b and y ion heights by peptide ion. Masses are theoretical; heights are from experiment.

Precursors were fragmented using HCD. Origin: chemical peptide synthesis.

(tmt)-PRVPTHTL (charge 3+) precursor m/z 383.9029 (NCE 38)
132.102/2700 [y_1];
233.150/2300 [y_2];
242.166/4199 [b_2²⁺];
291.700/2400 [b_3²⁺];
390.750/10000 [b_5²⁺];
459.280/2300 [b_6²⁺];
483.324/900 [b_2];
582.393/400 [b_3];
679.445/300 [b_4];
780.493/2200 [b_5]

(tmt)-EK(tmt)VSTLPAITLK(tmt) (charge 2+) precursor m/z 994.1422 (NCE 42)
359.213/3401 [b_1];
376.276/10000 [y_1];
489.360/5298 [y_2];
558.855/4600 [b_6²⁺];
590.407/5601 [y_3];
607.381/800 [b_7²⁺];
642.900/2600 [b_8²⁺];
699.442/600 [b_9²⁺];
703.492/1700 [y_4];
716.471/8501 [b_2];
774.529/400 [y_5];
815.039/400 [y_11²⁺];
815.539/5098 [b_3];
871.581/6899 [y_6];
902.571/4099 [b_4];
984.665/1100 [y_7];
1003.619/6299 [b_5];
1116.703/5000 [b_6];
1172.745/800 [y_9];
1213.756/400 [b_7];
1271.814/400 [y_10];
1284.793/1700 [b_8];
1397.877/900 [b_9]

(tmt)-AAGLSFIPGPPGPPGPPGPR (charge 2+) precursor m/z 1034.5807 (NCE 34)
301.207/1200 [b_1];
372.244/1000 [b_2];
429.266/1200 [b_3];
513.280/300 [y_11²⁺];
523.299/400 [y_5];
542.350/1801 [b_4];
590.317/200 [y_13²⁺];
629.382/2300 [b_5];
646.859/100 [y_14²⁺];
677.373/100 [y_7];
774.426/500 [y_8];
776.450/4500 [b_6];
831.447/200 [y_9];
889.534/5601 [b_7];
928.500/400 [y_10];
1025.553/1100 [y_11];
1043.609/600 [b_9];
1082.574/600 [y_12];
1179.627/10000 [y_13];
1292.711/800 [y_14];
1294.736/200 [b_12];
1439.779/500 [y_15];
1526.811/600 [y_16];
1696.917/200 [y_18];
1767.954/200 [y_19]

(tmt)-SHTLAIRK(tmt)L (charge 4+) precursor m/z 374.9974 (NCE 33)
132.102/300 [y_1];
227.634/2700 [b_2²⁺];
278.158/1400 [b_3²⁺];
317.202/2500 [b_1];
323.234/500 [y_3²⁺];
334.700/300 [b_4²⁺];
336.877/1000 [b_7³⁺];
379.776/1300 [y_4²⁺];
394.262/200 [y_8³⁺];
415.295/10000 [y_5²⁺];
454.261/3301 [b_2];
455.963/100 [b_8³⁺];
471.837/7598 [y_6²⁺];
489.360/1100 [y_2];
522.361/4700 [y_7²⁺];
555.309/400 [b_3]

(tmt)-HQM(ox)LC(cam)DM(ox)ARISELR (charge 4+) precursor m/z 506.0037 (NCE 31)
175.119/2084 [y_1];
184.118/1042 [b_1²⁺];
248.147/9165 [b_2²⁺];
288.203/6875 [y_2];
321.665/8540 [b_3²⁺];
367.229/10000 [b_1];
378.207/1666 [b_4²⁺];
387.235/208 [y_6²⁺];
422.754/625 [y_7²⁺];
422.869/417 [y_10³⁺];
458.223/625 [b_5²⁺];
460.564/417 [y_11³⁺];
468.884/208 [b_9³⁺];
495.288/2917 [b_2];
496.271/2708 [y_8²⁺];
504.278/1042 [y_4];
509.576/208 [y_12³⁺];
515.736/1250 [b_6²⁺];
535.590/208 [b_11³⁺];
552.262/833 [y_13³⁺];
553.785/3542 [y_9²⁺];
578.604/1042 [b_12³⁺];
617.362/1042 [y_5];
633.800/9165 [y_10²⁺];
642.323/1042 [b_3];
690.342/6460 [y_11²⁺];
763.860/1250 [y_12²⁺];
802.881/208 [b_11²⁺];
867.402/417 [b_12²⁺]